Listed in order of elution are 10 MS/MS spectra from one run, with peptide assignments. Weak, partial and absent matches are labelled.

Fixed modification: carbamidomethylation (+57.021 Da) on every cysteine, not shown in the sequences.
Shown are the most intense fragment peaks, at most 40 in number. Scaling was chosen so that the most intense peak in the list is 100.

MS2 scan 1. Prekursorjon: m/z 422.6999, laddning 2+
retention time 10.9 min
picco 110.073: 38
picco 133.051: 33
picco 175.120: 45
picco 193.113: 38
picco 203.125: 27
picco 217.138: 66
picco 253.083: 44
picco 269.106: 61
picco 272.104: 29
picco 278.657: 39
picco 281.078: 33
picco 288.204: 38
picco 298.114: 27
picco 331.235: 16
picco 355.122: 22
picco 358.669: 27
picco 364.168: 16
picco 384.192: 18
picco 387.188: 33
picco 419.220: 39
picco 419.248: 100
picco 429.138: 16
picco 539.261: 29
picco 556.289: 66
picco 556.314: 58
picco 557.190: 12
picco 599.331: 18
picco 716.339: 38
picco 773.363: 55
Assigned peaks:
- imm. H, 110.073
- y1, 175.120
- y4++, 278.657
- y2, 288.204
- int. GCH, 355.122
- y5++, 358.669
- y6++, 387.188
- y3, 419.248
- int. CHM, 429.138
- y4, 556.314
- y5, 716.339
- y6, 773.363
Best hit: AGCHMIR - 0.99
Precursor mass error: +1.0 ppm | Bond coverage: 6 of 6

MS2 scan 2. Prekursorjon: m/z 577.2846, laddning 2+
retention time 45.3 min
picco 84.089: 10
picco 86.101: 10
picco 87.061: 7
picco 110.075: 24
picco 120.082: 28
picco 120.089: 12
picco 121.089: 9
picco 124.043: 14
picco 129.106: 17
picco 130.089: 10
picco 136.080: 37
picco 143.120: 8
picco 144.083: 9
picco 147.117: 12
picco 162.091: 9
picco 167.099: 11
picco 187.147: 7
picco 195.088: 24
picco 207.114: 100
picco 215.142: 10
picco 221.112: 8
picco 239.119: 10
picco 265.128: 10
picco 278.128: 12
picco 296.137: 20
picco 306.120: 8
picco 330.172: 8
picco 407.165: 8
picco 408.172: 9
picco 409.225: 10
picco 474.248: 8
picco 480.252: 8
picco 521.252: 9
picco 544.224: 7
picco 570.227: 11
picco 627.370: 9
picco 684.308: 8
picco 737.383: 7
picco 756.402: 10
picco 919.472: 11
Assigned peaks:
- imm. F, 120.082
- y1-NH3, 130.089
- a2, 207.114
- int. GHT, 296.137
- y7-H2O, 737.383
Best hit: SFYEGHTLAK as its M+1 isotope - 0.35; or SFYESHALAK as its M+1 isotope - 0.20; or YANMLDLDAK - 0.10; or something unlisted - 0.35
More than one peptide fits the precursor and some of the fragments.

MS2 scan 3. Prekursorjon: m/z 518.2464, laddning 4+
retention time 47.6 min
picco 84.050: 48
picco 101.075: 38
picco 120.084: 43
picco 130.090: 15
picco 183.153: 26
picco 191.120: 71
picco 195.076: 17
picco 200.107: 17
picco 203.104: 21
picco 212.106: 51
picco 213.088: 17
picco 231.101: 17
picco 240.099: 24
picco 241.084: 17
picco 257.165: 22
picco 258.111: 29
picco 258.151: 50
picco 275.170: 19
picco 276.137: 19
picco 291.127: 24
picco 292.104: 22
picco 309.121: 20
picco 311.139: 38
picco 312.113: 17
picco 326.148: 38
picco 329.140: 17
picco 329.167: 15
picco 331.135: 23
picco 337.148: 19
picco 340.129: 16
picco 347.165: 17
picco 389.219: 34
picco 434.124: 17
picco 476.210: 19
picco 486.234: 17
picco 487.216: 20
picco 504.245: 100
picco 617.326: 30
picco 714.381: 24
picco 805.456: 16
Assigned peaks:
- imm. F, 120.084
- a2, 191.120
- y2, 275.170
- int. NNP, 326.148
- b3-H2O, 329.167
- b3, 347.165
- y3, 389.219
- b4, 476.210
- y4-H2O, 486.234
- y4-NH3, 487.216
- y4, 504.245
- y5, 617.326
- y6, 714.381
Best hit: AFQEAQQNNPNNPIN[+0.9840]NQK - 0.60; or AFQEAQQNNPNNPINN[+0.9840]QK - 0.25; or something unlisted - 0.15
Too few site-determining ions to place the modification firmly.
Source protein: 3-dehydroquinate dehydratase (aroQ, A0A086RT26)

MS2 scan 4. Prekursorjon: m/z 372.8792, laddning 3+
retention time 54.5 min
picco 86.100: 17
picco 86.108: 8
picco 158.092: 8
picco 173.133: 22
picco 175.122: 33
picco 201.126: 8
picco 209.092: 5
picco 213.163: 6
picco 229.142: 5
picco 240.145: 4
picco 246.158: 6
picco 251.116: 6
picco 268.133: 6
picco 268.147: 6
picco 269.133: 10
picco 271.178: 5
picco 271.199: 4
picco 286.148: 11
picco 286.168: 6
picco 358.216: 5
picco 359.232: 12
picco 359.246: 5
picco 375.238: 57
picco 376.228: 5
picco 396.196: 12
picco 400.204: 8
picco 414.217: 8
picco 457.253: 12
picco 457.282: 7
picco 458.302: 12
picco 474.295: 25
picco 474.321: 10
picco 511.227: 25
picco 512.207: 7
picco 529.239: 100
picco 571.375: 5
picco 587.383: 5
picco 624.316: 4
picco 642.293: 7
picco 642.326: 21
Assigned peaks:
- y1-NH3, 158.092
- y1, 175.122
- int. SL, 201.126
- int. LV, 213.163
- y4-NH3++, 229.142
- b2-H2O, 268.147
- y2-NH3, 271.178
- b2, 286.148
- y3-NH3, 358.216
- y3, 375.238
- b3-H2O, 396.196
- b3, 414.217
- y4-NH3, 457.282
- y4, 474.295
- b4-H2O, 511.227
- b4-NH3, 512.207
- b4, 529.239
- y5, 587.383
- b5-H2O, 624.316
- b5, 642.326
Best hit: ERQDLVSLR as its M+1 isotope - 0.99
Bond coverage: 6 of 8

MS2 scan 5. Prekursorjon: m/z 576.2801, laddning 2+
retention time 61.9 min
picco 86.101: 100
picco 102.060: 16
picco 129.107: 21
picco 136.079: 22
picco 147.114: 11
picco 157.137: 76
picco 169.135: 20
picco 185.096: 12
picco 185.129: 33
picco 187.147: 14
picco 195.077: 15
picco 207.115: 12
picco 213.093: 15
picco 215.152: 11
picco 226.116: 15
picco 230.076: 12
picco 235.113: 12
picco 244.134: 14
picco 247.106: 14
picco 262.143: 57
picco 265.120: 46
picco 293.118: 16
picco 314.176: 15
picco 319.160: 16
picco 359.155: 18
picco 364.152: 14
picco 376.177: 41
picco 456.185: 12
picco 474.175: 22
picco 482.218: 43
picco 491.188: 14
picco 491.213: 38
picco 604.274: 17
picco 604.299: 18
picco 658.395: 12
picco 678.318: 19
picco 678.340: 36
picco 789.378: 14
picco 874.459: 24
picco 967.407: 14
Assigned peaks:
- imm. Y, 136.079
- y1, 147.114
- a2, 157.137
- b2, 185.129
- y2-H2O, 244.134
- y2, 262.143
- b3, 314.176
- y3-NH3, 359.155
- int. EYA, 364.152
- y3, 376.177
- y4, 491.213
- y5, 604.299
Best hit: AIEYAIDNDK - 0.99
Precursor mass error: -4.3 ppm | Bond coverage: 7 of 9 | Source protein: Isocitrate dehydrogenase [NADP] (icd, P56063)

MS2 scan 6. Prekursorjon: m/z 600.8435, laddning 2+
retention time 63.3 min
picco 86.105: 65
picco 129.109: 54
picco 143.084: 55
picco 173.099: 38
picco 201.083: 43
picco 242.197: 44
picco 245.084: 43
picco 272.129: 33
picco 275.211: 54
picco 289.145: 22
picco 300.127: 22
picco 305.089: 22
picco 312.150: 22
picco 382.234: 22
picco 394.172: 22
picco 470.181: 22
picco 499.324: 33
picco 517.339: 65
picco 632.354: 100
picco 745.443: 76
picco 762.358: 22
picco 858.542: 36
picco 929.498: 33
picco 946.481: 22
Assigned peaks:
- b2, 143.084
- b3, 272.129
- y2, 275.211
- y4-H2O, 499.324
- y4, 517.339
- y5, 632.354
- y6, 745.443
- y7, 858.542
Best hit: AAEAIIN[+0.9840]ELKK - 0.99
Precursor mass error: -3.1 ppm | Bond coverage: 7 of 10 | Source protein: Chaperonin GroEL (groEL, P42383)

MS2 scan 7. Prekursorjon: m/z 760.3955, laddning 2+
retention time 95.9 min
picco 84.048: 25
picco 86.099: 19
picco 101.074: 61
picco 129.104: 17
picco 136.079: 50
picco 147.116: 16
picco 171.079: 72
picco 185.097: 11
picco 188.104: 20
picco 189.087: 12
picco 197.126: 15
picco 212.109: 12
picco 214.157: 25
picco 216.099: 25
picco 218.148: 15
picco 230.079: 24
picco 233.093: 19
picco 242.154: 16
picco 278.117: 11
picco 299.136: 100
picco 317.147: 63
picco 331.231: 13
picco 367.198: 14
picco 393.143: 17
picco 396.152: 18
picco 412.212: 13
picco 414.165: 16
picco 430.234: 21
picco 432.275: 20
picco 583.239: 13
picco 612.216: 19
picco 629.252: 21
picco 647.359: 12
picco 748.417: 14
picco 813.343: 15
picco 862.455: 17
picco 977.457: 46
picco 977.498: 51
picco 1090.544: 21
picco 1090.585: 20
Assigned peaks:
- imm. L/I, 86.099
- b2-H2O, 171.079
- int. NT-CO, 188.104
- b2, 189.087
- int. NT, 216.099
- y2, 218.148
- int. N[+0.9840]N, 230.079
- b3-H2O, 299.136
- b3, 317.147
- y3, 331.231
- b4-H2O, 412.212
- b4, 430.234
- y4, 432.275
- y7, 748.417
- y8, 862.455
- y9, 977.498
- y10, 1090.585
Best hit: STQLLN[+0.9840]NTTNTLAK - 0.90; or STQLLNN[+0.9840]TTNTLAK - 0.05
Too few site-determining ions to place the modification firmly.
Precursor mass error: -8.2 ppm | Bond coverage: 9 of 13

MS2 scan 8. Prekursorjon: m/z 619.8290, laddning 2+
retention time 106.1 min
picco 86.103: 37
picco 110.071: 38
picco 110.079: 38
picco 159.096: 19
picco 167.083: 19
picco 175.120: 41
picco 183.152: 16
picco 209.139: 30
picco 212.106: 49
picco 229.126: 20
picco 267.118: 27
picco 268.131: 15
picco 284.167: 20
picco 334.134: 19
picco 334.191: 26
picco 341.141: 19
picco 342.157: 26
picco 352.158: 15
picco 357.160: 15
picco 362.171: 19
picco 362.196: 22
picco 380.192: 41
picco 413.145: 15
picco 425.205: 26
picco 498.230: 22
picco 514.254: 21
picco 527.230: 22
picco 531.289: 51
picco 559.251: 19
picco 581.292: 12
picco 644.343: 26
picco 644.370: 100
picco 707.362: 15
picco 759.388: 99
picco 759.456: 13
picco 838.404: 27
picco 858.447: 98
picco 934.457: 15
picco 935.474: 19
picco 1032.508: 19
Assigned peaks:
- imm. H, 110.071
- y1, 175.120
- y2-NH3, 229.126
- int. HVD, 352.158
- b3, 380.192
- y5-NH3, 514.254
- y5, 531.289
- y6, 644.370
- b6, 707.362
- y7, 759.388
Best hit: EIHVDLPTSAR as its M+1 isotope - 0.99
Bond coverage: 5 of 10

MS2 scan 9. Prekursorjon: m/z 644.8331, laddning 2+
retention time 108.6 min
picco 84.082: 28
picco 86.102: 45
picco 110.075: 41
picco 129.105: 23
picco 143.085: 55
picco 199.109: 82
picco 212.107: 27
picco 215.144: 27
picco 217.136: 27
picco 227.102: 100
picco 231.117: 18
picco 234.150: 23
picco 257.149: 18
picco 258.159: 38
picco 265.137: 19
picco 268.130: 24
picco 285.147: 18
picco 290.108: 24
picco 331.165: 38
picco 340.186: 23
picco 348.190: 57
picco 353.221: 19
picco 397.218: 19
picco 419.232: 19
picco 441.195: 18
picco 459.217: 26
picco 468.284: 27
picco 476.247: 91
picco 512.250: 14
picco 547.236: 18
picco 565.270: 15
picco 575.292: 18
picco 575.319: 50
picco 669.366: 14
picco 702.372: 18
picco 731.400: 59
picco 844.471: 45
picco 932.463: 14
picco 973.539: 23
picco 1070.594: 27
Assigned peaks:
- imm. K-NH3, 84.082
- y2, 234.150
- y3-NH3, 331.165
- y3, 348.190
- y4, 419.232
- y5, 476.247
- y6, 575.319
- y10, 973.539
- y11, 1070.594
Best hit: SMPEIGVVGANSK - 0.99
Precursor mass error: +1.8 ppm | Bond coverage: 7 of 12 | Source protein: Carbamoyl phosphate synthase small chain (carA, O25835)

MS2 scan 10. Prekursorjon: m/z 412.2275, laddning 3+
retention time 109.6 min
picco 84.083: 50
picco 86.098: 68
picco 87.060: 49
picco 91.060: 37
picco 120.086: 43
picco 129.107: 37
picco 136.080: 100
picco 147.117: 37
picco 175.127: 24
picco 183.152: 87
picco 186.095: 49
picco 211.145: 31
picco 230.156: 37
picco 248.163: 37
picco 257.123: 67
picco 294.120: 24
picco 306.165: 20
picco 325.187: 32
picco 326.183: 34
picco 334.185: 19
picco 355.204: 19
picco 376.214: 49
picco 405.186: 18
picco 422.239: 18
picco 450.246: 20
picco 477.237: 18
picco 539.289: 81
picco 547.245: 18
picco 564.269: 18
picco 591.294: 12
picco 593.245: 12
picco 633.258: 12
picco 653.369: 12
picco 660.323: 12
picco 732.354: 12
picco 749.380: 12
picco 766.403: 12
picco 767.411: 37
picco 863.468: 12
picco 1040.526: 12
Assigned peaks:
- imm. L/I, 86.098
- y2, 248.163
- b3, 257.123
- int. NPI, 325.187
- y9+++, 326.183
- y4, 376.214
- y5, 539.289
- b6-NH3, 564.269
- y7-NH3, 749.380
- y7, 766.403
- y7 isotope, 767.411
Best hit: AANPINLYGATK as its M+2 isotope - 0.90
Bond coverage: 5 of 11 | Source protein: UDP-N-acetylglucosamine 4,6-dehydratase (inverting) (pseB, O25511)

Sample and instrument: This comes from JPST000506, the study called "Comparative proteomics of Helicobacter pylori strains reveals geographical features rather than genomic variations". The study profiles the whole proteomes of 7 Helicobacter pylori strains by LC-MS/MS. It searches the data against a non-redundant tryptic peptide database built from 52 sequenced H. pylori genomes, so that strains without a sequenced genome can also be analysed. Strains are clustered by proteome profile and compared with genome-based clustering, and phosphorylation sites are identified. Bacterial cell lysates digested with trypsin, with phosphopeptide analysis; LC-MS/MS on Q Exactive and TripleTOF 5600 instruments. The sample: organism: Helicobacter pylori. Enzyme used for proteolysis: trypsin.